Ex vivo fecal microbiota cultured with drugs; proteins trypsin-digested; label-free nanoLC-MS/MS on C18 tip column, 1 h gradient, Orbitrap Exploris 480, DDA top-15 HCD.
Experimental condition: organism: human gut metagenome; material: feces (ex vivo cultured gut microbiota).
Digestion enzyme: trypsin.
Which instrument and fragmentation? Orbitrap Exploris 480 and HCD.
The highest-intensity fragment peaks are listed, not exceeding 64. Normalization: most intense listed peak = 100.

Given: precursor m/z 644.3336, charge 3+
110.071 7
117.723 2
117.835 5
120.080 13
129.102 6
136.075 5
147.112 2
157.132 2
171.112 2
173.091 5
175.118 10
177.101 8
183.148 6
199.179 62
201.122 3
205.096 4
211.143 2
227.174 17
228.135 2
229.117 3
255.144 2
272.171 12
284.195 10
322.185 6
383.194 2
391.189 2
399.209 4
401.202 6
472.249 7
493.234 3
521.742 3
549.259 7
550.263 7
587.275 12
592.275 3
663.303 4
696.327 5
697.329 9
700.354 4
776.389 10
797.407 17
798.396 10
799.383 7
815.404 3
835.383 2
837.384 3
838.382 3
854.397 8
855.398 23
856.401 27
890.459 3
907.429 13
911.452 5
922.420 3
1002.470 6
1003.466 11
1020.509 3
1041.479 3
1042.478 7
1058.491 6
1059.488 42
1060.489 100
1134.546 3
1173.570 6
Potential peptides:
1) ALHPDELMINPIDAEPR 0.90
Error: +8.9 ppm | Intensity explained: 20% | Cleavages seen: 11 of 16 | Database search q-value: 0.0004
Identified fragments:
mz,ion
110.071,imm. H
157.132,a2+
175.118,y1+
255.144,y2-NH3+
272.171,y2+
322.185,b3+
399.209,y7++
472.249,y4+
587.275,y5+
663.303,b6+
700.354,y6+
776.389,b7+
797.407,y7+
907.429,b8+
911.452,y8+
1020.509,b9+
1134.546,b10+
Likely interfering peptide: LIGFGTFGTSER [z=2] - b2+ 227.174, b3+ 284.195, y3+ 391.189, y5+ 549.259, y6+ 696.327, y8+ 854.397, y10+ 1058.491